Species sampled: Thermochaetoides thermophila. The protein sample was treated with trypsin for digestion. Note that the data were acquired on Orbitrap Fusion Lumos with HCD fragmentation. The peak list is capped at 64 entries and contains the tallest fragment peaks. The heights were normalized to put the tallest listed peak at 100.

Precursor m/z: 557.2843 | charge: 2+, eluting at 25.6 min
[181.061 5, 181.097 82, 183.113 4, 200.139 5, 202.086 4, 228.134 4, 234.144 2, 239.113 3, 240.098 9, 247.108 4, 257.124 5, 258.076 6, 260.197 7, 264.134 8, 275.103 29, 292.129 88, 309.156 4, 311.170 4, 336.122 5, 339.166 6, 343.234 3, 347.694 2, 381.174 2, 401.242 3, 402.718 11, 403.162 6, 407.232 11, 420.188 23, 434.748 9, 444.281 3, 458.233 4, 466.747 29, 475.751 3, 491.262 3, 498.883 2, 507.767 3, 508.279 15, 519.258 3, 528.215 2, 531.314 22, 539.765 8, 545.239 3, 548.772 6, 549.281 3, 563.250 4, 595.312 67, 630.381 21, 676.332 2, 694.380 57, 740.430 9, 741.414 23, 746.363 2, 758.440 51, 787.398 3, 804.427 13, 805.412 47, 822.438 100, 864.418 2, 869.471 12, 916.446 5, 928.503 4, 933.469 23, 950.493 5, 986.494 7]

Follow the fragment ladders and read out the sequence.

Precursor (2+) at m/z 557.2843: neutral mass 1112.554 Da.

y ions read from the C-terminal end; the starting point is water plus a proton (19.018):
y2 260.197: +241.179 = perhaps K + L/I (order unknown)
y3 407.232: +147.035 = M(+15.99)
y4 508.279: +101.047 = T
y5 595.312: +87.033 = S
y6 694.380: +99.068 = V
y7 822.438: +128.058 = Q
y8 950.493: +128.055 = Q
The gap from the last y ion to the whole peptide (MH+) is 163.07, which corresponds to Y

In the b series, reading runs from the N-terminus and begins at a proton (1.007):
b2 292.129: +291.122 = perhaps Q + Y (order unknown)
b3 420.188: +128.059 = Q
b4 519.258: +99.070 = V

Result: YQQVSTM[Oxidation]<241.179>, incomplete where a mass is shown.

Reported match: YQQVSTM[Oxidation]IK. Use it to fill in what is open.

IK weighs 241.179, for the gap of 241.179.
The whole peptide comes to 1112.554 Da, against 1112.554 measured.

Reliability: high, 99%
Assignments: int. QV-CO = 200.139 | int. QV = 228.134 | int. QQ = 257.124 | y(2) = 260.197 | a(2) = 264.134 | b(2)-NH3 = 275.103 | b(2) = 292.129 | int. STM[Oxidation] = 336.122 | y(3)-CH4SO = 343.234 | y(6)++ = 347.694 | y(7)-H2O++ = 402.718 | b(3)-NH3 = 403.162 | y(3) = 407.232 | b(3) = 420.188 | y(4)-CH4SO = 444.281 | y(8)-H2O++ = 466.747 | y(8)++ = 475.751 | a(4) = 491.262 | y(4) = 508.279 | b(4) = 519.258 | y(5)-CH4SO = 531.314 | precursor-NH3++ = 548.772 | y(5) = 595.312 | y(6)-CH4SO = 630.381 | y(6) = 694.380 | y(7)-CH4SO = 758.440 | y(7)-H2O = 804.427 | y(7)-NH3 = 805.412 | y(7) = 822.438 | y(8)-NH3 = 933.469 | y(8) = 950.493